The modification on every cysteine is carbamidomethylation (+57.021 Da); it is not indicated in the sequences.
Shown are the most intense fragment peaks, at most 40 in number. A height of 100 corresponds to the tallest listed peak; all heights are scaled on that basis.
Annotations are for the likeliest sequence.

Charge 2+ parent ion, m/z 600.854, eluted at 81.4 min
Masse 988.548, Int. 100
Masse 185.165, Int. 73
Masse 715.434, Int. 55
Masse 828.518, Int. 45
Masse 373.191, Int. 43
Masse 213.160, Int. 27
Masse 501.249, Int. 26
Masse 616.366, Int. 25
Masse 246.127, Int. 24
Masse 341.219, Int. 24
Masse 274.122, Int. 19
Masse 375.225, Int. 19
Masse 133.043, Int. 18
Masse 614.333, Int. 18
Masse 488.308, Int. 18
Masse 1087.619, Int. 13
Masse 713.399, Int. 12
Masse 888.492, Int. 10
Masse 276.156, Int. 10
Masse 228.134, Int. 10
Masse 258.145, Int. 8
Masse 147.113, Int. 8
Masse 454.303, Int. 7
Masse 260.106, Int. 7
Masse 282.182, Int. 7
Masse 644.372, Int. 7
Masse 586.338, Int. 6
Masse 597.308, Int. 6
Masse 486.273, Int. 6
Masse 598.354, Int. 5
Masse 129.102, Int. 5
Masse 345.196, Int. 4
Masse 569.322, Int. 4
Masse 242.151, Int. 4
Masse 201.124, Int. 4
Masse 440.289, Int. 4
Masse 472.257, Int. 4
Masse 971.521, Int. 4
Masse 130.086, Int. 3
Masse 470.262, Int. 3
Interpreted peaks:
147.11  y1
276.16  y2
375.23  y3
488.31  y4
616.37  y5
715.43  y6
828.52  y7
988.55  y8
1087.62  y9
213.16  b2
373.19  b3
486.27  b4
713.40  b6
129.10  y1-H2O
130.09  y1-NH3
258.15  y2-H2O
598.35  y5-H2O
971.52  y8-NH3
185.17  a2
345.20  a3
228.13  internal-VQ
242.15  internal-QI
246.13  internal-CL-CO
260.11  internal-VC
274.12  internal-CL
341.22  internal-LVQ
440.29  internal-VQIV
454.30  internal-LVQI
470.26  internal-QIVE
472.26  internal-VCLV
501.25  internal-CLVQ
133.04  C(cam) immonium
Plausible peptides:
  IVCLVQIVEK - 99%
Elemental formula: C54H97N13O15S
Share of listed intensity explained: 91%
Cleavages seen: 9 of 9
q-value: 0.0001
Source protein: Dynein light chain (g.48835, A0A1B6G102)
Measured neutral mass: 1199.693 Da
Stretches of unproven order: none

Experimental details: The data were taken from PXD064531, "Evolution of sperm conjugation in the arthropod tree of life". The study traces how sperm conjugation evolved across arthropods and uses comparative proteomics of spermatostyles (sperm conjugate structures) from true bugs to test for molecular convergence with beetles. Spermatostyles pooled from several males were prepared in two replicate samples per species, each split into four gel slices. Sample conditions: organism: Cuerna striata; material: spermatostyles (pooled from several males); extract: SDS-PAGE gel slice, in-gel tryptic digest; fraction: gel slice 3. Protease used: trypsin. Instrument used: Orbitrap Fusion Lumos.